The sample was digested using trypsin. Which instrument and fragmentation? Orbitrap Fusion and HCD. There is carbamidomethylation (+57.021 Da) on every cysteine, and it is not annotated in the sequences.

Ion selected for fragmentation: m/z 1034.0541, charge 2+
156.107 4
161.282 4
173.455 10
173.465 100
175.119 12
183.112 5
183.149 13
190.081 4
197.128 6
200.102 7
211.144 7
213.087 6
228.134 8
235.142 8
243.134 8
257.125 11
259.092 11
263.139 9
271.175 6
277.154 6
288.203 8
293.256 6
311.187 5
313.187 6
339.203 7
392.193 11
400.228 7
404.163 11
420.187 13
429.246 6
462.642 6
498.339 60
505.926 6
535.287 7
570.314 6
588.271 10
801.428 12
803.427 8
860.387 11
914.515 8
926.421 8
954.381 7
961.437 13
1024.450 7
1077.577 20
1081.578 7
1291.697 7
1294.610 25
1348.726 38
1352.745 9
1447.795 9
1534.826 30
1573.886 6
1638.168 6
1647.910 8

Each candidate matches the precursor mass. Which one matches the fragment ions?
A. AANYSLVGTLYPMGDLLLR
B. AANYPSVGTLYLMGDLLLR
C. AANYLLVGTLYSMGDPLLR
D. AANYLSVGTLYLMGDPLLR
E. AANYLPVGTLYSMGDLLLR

D, i.e. AANYLSVGTLYLMGDPLLR.

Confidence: 98%
What each peak is:
y4	498.34
y12	1348.73
y14	1534.83
y9	1077.58
b4	420.19
y7	801.43
y1	175.12
a4	392.19
b3	257.13
y13	1447.80
y8	914.52
y15	1647.91
y2	288.20
y11	1291.70
y2-NH3	271.18